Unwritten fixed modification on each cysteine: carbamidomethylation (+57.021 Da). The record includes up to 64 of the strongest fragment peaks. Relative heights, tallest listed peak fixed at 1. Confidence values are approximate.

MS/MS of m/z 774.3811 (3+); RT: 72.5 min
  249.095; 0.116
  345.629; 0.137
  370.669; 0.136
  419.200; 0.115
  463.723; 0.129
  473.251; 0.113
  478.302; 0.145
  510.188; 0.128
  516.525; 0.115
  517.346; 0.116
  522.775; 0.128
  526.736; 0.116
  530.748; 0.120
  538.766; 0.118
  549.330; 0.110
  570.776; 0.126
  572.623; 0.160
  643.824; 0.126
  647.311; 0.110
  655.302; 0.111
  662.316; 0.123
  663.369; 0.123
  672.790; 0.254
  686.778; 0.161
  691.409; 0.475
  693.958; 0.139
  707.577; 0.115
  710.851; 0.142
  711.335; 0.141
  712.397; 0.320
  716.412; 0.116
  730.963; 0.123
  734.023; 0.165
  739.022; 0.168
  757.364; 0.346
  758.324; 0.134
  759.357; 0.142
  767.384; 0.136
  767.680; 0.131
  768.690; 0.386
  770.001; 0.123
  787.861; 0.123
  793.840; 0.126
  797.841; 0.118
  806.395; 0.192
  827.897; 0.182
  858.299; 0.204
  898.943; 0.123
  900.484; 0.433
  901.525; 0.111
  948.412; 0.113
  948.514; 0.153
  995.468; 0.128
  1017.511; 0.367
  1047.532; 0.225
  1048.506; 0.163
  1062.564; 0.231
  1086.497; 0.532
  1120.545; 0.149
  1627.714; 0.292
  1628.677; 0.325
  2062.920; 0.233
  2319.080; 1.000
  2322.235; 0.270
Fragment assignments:
| m/z | ion |
|---|---|
| 478.302 | y4 |
| 549.330 | y5 |
| 712.397 | y6 |
| 900.484 | y8 |
| 1047.532 | y9 |
| 757.364 | b6 |
| 711.335 | b12^2 |
| 643.824 | y12-18^2 |
| 370.669 | b6-17^2 |
| 419.200 | b7-17^2 |
| 1086.497 | b9-18 |
Rank 1: YQHLTNPYSVAM(ox)TSYALAFK
Confidence in the match: 0.90
Modifications: oxidation on M12
Elemental formula: C107H157N25O31S
Mass error: +0.7 ppm
Intensity explained: 21%
Bond coverage: 6 of 19
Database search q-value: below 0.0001
Protein: Complement C3 (LOC115208541, A0A674BNZ7)
Location: 1171-1190
Neutral mass: 2320.121 Da

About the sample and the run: The protein sample was treated with trypsin for digestion. Spectra were acquired on timsTOF Pro.